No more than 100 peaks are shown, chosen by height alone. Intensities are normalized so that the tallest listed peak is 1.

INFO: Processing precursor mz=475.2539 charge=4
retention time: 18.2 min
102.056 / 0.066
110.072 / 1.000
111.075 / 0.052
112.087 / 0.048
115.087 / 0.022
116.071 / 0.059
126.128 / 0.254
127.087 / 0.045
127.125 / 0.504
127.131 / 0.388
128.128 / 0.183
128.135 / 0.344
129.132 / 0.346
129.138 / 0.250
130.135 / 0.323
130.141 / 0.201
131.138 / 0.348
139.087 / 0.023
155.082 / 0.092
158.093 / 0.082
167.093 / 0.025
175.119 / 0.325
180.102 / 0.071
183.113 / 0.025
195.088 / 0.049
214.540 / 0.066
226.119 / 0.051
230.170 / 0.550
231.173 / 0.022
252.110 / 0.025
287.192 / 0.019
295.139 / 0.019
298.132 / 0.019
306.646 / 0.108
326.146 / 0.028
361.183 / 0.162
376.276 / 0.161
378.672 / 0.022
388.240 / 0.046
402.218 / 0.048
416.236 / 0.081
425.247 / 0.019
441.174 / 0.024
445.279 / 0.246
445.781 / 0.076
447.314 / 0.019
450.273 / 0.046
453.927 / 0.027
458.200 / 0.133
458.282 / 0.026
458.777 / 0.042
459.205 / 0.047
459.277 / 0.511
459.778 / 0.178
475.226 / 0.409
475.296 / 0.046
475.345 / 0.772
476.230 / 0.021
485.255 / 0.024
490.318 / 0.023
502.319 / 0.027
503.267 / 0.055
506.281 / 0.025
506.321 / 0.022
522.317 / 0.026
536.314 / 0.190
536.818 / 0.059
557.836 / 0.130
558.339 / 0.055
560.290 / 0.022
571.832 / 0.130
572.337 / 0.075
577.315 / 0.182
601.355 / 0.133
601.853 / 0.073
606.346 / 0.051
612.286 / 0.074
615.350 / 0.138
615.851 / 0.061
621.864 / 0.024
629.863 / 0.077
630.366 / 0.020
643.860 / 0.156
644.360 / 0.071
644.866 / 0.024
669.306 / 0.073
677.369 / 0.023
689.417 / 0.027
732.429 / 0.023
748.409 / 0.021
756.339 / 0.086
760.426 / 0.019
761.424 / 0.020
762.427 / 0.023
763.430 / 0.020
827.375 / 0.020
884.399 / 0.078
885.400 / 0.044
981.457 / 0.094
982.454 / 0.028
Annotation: 102.056: immonium E, 110.072: immonium H, 111.075: immonium H 13C, 112.087: immonium R-NH3, 126.128: reporter, 127.087: int(PG-CO), 127.125: reporter, 127.131: reporter, 128.128: reporter, 128.135: reporter, 129.132: reporter, 129.138: reporter, 130.135: reporter, 130.141: reporter, 131.138: reporter, 155.082: int(PG), 158.093: y1-NH3, 167.093: int(GH-CO), 175.119: y1, 195.088: int(GH), 226.119: int(PGA), 230.170: cleaved tag, 231.173: cleaved tag 13C, 252.110: int(HN), 287.192: b1, 298.132: y5-NH3^2, 306.646: y5^2, 361.183: y3, 378.672: y7^2, 388.240: a2, 416.236: b2, 450.273: b5-H2O^2, 458.200: y4-NH3, 459.205: y4-NH3 13C, 459.277: b5^2, 459.778: b5^2 13C, 485.255: b3-H2O, 502.319: int(SGK[TMT6plex]), 503.267: b3, 536.314: b7^2, 536.818: b7^2 13C, 560.290: b4, 571.832: b8^2, 572.337: b8^2 13C, 606.346: b9-H2O^2, 612.286: y5, 615.350: b9^2, 615.851: b9^2 13C, 643.860: b10^2, 644.360: b10^2 13C, 644.866: b10^2 13C2, 669.306: y6, 756.339: y7, 827.375: y8, 884.399: y9, 885.400: y9 13C, 981.457: y10, 982.454: y10 13C
Peptide: [TMT6plex]-GESGK[TMT6plex]PGASGHNGER [99%]
Modified residues: a TMT 6/10/11-plex tag on the N-terminus and a TMT 6/10/11-plex tag on K5 | Elemental formula: C72[13C]8H130N24[15N]2O27 | Theoretical neutral mass: 1896.9808 Da | Share of listed intensity explained: 73% | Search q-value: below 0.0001 | From protein: Collagen alpha-1(III) chain (Col3a1, P08121) | Position in protein: 977-991 | Precursor neutral mass: 1896.986 Da

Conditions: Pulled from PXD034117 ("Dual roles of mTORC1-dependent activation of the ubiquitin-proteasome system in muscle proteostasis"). Organism(s): Mus musculus. Cleaved with trypsin. Which instrument? Q Exactive HF.